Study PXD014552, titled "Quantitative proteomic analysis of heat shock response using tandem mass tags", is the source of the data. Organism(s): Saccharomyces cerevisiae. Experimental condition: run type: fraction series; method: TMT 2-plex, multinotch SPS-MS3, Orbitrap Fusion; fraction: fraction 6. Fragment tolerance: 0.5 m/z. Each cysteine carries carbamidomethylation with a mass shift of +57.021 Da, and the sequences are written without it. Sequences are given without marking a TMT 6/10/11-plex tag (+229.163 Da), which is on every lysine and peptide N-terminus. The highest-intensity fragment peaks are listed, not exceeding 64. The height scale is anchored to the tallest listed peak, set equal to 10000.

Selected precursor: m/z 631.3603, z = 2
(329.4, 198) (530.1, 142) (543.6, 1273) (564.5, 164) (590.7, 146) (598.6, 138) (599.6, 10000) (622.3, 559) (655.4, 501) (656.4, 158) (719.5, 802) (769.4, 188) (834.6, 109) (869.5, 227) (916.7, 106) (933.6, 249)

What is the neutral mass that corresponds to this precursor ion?
1260.706 Da, where the mass equals 2 times (m/z − 1.00728).

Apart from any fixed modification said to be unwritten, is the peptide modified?
Yes, list oxidation on M6.

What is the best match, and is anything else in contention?
#1 VVDLLM(ox)GGGR [near certain]

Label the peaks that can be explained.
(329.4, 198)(?) (530.1, 142)(?) (543.6, 1273)(b3) (564.5, 164)(?) (590.7, 146)(?) (598.6, 138)(?) (599.6, 10000)(?) (622.3, 559)(prec-H2O^2) (655.4, 501)(?) (656.4, 158)(?) (719.5, 802)(y7) (769.4, 188)(?) (834.6, 109)(?) (869.5, 227)(?) (916.7, 106)(?) (933.6, 249)(y9)

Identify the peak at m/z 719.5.
The ion y7 gives the peak at m/z 719.5; it corresponds to the last 7 residues (LLMGGGR), charge 1+.

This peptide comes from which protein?
Repressible alkaline phosphatase (PHO8, P11491), residues 206 to 215.

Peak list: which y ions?
y7 and y9.

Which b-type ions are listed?
b3.